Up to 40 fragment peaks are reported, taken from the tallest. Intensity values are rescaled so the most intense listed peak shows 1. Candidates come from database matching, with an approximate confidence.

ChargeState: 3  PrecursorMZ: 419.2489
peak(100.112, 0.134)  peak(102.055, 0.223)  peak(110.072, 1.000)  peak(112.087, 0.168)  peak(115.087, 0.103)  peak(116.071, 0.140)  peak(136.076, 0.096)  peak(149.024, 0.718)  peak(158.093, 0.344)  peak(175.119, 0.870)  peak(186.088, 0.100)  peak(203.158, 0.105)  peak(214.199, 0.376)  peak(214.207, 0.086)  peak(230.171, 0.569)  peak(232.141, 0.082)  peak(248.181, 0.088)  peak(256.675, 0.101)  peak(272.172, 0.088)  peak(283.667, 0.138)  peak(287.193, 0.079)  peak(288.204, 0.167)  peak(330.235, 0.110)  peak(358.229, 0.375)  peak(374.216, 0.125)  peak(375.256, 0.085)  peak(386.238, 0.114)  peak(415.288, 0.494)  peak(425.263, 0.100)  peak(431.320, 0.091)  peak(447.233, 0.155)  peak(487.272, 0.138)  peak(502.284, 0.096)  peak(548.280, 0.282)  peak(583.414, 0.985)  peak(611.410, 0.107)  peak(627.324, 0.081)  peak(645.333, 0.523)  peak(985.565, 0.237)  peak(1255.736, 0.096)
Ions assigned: 175.119 = y1 +R, 447.233 = y4 +QGS, 548.280 = y5 +T, 645.333 = y6 +P, 415.288 = b2 +GK[+229.1629], 256.675 = b3 2+ +P, 611.410 = b4 +V, 158.093 = y1-NH3, 627.324 = y6-H2O, 583.414 = a4, 1255.736 = parent, 112.087 = imm R-NH3, 230.171 = whole tag
Possible peptides:
  GK[+229.1629]PVPTQGSR (0.99)
Modifications: a TMT 6/10/11-plex tag on K2; Monoisotopic mass: 1254.7247 Da; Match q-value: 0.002; Protein: 2',3'-cyclic-nucleotide 3'-phosphodiesterase (CNP, P09543); Location: 401-410; Species: Homo sapiens; Neutral mass: 1254.725 Da; Residues the ladder does not order: G1-K2, Q7-S9

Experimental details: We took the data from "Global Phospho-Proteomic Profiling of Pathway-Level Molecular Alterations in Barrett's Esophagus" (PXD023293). Species sampled: Homo sapiens. Sample conditions: material: esophageal biopsy; multiplexed: Barrett's esophagus, paired adjacent normal and non-Barrett's control biopsies. Proteolysis: trypsin. The mass spectrometer was Q Exactive HF-X. Charge deconvolution was applied to those fragments whose charge was readable.